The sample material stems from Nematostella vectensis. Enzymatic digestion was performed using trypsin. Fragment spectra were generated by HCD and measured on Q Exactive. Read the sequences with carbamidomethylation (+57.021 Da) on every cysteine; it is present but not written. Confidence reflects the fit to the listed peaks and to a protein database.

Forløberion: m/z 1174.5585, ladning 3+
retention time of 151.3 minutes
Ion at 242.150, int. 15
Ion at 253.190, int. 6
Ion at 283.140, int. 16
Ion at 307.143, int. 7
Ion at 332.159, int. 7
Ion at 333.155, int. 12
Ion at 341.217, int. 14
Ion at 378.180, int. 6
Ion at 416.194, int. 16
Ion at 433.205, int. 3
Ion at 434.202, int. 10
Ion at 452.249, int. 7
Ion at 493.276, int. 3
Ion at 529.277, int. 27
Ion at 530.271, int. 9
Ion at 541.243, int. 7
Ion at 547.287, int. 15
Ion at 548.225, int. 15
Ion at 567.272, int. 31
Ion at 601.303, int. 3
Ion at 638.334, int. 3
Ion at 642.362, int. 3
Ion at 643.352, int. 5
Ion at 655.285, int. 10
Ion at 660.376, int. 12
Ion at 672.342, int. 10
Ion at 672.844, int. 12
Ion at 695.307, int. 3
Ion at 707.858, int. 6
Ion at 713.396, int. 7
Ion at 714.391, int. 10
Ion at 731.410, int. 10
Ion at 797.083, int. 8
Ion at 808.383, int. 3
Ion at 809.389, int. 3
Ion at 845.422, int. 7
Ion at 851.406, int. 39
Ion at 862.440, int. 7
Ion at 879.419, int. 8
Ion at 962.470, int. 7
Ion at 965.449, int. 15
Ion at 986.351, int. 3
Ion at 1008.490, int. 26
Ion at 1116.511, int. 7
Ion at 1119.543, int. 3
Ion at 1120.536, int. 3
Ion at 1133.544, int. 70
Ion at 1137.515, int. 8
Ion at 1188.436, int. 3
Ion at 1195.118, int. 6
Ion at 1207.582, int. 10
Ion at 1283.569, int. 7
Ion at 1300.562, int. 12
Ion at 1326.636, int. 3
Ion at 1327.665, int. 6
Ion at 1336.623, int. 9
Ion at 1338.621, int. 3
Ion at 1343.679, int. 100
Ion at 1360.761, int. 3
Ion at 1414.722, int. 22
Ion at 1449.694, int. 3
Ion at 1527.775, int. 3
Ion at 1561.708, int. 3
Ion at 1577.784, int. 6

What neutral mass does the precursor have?
That works out to 3520.654 Da: (m/z − 1.00728) × 3.

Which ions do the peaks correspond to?
283.140 [internal-PAN], 307.143 [y2], 332.159 [internal-PYA], 333.155 [b3], 378.180 [y3], 416.194 [b4-H2O], 433.205 [internal-PYAT], 434.202 [b4], 493.276 [internal-PLPAN], 529.277 [b5-H2O], 541.243 [y4], 547.287 [b5], 567.272 [y10++], 642.362 [b6-H2O], 655.285 [y5], 660.376 [b6], 672.342 [y12++], 672.844 [y12++ isotope], 695.307 [internal-PYATDF], 707.858 [y13++], 713.396 [b7-H2O], 731.410 [b7], 845.422 [b8-NH3], 851.406 [y7], 862.440 [b8], 965.449 [y8], 1116.511 [y10-NH3], 1133.544 [y10], 1137.515 [b10], 1300.562 [b11], 1326.636 [y12-NH3], 1343.679 [y12], 1414.722 [y13]

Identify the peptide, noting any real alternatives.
{"NAFTIIAMCDYPYATDFLAPLPANPVNYACK": "near certain"}

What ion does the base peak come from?
The peak at m/z 1343.679 comes from y12, that is, the last 12 residues (PLPANPVNYACK), charge 1+.